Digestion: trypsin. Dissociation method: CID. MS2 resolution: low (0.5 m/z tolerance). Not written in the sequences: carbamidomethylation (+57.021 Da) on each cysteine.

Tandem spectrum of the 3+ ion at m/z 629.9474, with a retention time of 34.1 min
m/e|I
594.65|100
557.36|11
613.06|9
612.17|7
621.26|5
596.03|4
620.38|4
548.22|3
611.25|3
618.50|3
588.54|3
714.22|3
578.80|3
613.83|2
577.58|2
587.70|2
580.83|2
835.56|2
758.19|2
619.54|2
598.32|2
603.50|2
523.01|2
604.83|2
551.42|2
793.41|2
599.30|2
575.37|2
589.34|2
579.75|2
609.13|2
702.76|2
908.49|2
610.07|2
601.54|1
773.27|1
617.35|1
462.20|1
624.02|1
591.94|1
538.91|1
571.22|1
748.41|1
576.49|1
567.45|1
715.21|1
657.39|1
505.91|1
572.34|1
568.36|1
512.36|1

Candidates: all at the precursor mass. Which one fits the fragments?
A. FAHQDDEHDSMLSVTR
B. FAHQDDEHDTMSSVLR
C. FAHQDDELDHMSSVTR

A - FAHQDDEHDSMLSVTR. Ion types: b and y; matched: 13 for A, 10 for B and 8 for C.

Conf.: 99%
What each peak is:
  548.22 b9++
  557.36 y5-H2O or y14+++
  587.70 y10++
  714.22 b6
  715.21 b6 isotope
  835.56 y14++